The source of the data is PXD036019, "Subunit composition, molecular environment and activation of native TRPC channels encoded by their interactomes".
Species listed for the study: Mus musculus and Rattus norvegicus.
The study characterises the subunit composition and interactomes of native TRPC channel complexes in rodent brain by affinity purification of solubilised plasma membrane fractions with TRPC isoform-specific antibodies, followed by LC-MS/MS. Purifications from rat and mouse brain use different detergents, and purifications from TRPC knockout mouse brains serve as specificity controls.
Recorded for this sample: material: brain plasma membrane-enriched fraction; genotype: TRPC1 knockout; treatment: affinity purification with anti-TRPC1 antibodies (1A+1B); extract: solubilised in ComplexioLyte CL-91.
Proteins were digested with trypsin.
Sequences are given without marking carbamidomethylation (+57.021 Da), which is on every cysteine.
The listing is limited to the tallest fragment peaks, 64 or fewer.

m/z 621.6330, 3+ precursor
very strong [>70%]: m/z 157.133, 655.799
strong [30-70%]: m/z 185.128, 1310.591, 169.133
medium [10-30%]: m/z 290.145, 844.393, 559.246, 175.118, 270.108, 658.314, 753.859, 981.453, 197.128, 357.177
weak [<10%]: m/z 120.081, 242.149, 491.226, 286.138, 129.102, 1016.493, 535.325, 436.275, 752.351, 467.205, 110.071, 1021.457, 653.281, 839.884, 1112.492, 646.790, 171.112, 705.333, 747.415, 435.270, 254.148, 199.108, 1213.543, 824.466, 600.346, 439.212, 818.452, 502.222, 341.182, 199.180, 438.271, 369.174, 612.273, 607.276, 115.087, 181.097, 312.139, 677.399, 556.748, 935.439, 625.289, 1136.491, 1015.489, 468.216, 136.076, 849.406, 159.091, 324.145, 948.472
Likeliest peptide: ALGDPVPTMHWVGPDDR
Probability: 99%
Mods: none
Chemical formula: C82H123N23O25S
Monoisotopic mass: 1861.8781 Da
Precursor error: -0.5 ppm
Matched intensity: 84%
Backbone bonds with an ion: 14 of 16
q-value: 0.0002
Precursor neutral mass: 1861.877 Da
Residues the ladder does not order: A1-L2, P14-D15
Ion assignments: imm. H 110.07; a2 157.13; imm. W 159.09; internal PV-CO 169.13; internal LG 171.11; y1 175.12; internal PT-H2O 181.10; b2 185.13; internal PV 197.13; internal PT 199.11; b3 242.15; internal VGP 254.15; internal GDP 270.11; internal LGD 286.14; y2 290.15; internal HW 324.15; b4 357.18; internal GDPV 369.17; internal PTMH 467.21; internal PTMH isotope 468.22; y8++ 491.23; y4 502.22; y9++ 556.75; y5 559.25; y10++ 607.28; y11-H2O++ 646.79; internal PTMHW 653.28; y11++ 655.80; y6 658.31; y12++ 705.33; internal PTMHWV 752.35; y13++ 753.86; y15++ 839.88; y7 844.39; y8 981.45; y9 1112.49; y10 1213.54; y11 1310.59